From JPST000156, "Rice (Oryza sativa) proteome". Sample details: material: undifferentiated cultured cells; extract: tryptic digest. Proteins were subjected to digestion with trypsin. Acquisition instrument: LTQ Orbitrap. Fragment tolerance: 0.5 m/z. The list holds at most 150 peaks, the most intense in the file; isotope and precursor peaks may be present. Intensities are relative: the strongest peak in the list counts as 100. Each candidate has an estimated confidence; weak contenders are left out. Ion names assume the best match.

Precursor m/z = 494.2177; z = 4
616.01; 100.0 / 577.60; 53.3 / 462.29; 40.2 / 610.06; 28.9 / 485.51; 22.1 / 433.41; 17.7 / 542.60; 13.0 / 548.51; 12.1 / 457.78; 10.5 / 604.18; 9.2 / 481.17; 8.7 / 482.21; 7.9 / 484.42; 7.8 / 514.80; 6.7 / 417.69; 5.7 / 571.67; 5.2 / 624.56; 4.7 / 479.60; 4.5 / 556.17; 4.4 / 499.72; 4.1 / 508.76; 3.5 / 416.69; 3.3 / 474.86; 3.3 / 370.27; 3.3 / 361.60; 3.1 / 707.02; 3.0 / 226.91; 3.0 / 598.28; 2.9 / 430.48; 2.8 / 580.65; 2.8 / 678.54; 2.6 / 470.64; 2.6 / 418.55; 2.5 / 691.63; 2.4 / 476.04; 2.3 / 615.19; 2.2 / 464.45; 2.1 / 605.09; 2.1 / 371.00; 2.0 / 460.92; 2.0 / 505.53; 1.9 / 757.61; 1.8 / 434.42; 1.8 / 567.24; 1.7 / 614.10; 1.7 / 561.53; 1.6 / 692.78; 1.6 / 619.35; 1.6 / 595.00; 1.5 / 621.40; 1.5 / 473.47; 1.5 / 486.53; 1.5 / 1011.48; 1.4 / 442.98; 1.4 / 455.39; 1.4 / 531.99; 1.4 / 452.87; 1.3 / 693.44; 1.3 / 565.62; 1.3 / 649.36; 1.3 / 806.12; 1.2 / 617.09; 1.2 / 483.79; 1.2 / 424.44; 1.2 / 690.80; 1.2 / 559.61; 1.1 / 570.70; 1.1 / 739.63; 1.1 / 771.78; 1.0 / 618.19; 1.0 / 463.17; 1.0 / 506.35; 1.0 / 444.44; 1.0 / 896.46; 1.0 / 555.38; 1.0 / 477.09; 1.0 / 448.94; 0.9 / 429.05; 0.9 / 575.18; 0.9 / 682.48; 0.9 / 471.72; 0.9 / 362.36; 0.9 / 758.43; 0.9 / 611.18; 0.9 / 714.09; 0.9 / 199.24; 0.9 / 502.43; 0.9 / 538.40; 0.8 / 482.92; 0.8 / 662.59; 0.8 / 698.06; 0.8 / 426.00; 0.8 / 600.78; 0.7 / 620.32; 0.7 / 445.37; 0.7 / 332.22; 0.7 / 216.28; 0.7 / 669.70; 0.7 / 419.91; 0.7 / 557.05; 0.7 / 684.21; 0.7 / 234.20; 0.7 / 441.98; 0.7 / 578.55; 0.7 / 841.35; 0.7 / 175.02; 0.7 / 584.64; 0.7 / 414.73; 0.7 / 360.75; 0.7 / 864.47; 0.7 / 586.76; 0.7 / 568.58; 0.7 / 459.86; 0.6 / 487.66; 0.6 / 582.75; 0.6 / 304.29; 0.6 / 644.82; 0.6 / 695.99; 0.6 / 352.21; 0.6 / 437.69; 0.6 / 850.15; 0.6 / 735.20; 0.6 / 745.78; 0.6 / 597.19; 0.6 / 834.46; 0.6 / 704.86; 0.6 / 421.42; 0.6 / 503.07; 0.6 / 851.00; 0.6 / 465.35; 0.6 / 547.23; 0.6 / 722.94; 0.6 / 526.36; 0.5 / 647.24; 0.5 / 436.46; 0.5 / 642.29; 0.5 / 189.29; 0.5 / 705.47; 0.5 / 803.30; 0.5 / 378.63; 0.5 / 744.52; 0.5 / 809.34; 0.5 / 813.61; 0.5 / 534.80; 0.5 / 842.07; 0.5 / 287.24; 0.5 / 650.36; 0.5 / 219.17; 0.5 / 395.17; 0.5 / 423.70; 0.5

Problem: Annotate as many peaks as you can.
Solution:
y9++ 417.69
y5 433.41
y5 13C 434.42
y13+++ 462.29
y15-H2O+++ or y15-NH3+++ 542.60
y15+++ or y6 548.51
y16+++ 577.60
b17-H2O+++ 604.18
y17+++ or y12-NH3++ 616.01
y12++ 624.56
b11++ 678.54

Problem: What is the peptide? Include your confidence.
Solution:
1. [Acetyl]-SDSEEHHFESKADAGASK	99%

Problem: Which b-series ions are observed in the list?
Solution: b11.

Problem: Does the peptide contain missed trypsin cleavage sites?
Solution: The chain stayed uncut after K11, which makes 1.